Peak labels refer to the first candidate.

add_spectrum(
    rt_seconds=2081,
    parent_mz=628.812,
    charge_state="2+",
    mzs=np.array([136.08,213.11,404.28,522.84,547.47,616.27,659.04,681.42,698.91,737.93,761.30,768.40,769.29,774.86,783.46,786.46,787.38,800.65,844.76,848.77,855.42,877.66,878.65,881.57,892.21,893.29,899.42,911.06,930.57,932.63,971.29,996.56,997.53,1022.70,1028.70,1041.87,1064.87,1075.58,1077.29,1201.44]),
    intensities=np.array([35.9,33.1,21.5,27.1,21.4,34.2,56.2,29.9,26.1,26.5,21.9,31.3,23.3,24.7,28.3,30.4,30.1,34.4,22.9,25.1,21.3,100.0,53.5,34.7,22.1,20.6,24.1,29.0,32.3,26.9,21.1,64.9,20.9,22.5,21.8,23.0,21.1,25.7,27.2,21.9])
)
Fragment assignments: 681.42: y5; 768.40: y6 +S; 881.57: y7 +L; 996.56: y8 +D; 547.47: y9++ +P; 1075.58: y9-H2O; 997.53: y8 isotope
Peptide: YPDLSTEYLR (confident)
Modifications: none
Elemental formula: C57H85N13O19
Bonds covered: 5 of 9
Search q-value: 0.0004
Protein: Transketolase (tkt, P57195)
Residues: 318-327
Order not shown by the fragments: T6-R10

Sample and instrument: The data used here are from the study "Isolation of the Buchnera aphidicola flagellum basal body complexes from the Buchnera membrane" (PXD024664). Material from Buchnera aphidicola str. APS (Acyrthosiphon pisum) was analysed. The sample: strain: APS (symbiont of Acyrthosiphon pisum); material: Buchnera cells isolated from pea aphids; host: Acyrthosiphon pisum line LSR1, 4th instar. The peptides come from proteins digested with trypsin. Mass spectrometer: Orbitrap Fusion. Expect fragment mass errors of up to 0.5 m/z.